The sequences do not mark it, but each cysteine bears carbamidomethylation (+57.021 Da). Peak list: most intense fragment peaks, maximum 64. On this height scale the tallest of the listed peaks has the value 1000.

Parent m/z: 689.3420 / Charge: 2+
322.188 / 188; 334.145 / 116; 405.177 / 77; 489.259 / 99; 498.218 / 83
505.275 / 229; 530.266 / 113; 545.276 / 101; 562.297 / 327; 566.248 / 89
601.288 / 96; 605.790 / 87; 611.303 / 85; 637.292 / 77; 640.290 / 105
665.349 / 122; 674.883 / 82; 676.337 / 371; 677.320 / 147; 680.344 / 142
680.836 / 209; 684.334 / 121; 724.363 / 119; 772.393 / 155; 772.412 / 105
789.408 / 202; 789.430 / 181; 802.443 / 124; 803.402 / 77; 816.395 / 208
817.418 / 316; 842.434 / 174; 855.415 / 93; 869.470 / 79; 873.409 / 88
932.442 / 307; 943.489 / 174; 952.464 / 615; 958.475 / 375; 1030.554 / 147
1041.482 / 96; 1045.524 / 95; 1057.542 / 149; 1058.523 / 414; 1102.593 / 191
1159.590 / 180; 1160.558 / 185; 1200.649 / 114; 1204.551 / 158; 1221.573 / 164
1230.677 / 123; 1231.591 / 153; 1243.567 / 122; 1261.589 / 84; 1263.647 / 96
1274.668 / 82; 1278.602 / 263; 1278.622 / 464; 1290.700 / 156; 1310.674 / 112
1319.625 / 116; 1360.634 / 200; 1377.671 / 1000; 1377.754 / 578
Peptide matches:
1) VGYN[-17.0265]TAINGPFNK - moderate
Precursor neutral mass: 1376.669 Da
Matched peaks:
  505.275 y4
  562.297 y5
  676.337 y6
  789.430 y7
  1058.523 y10
  1221.573 y11
  611.303 y11++
  1278.602 y12
  816.395 b8
  873.409 b9
  1231.591 b12
  545.276 y5-NH3
  772.393 y7-NH3
  943.489 y9-H2O
  1041.482 y10-NH3
  1204.551 y11-NH3
  1261.589 y12-NH3
  684.334 b7-H2O
  855.415 b9-H2O
  952.464 b10-H2O
  680.344 precursor-H2O++
  680.836 precursor-NH3++
  1377.671 precursor

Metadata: Species: Chryseobacterium nematophagum. The sample: material: culture supernatant (secreted proteins); time: overnight culture; extract: TCA precipitation. Proteins were proteolysed with trypsin. These spectra were measured on timsTOF HT.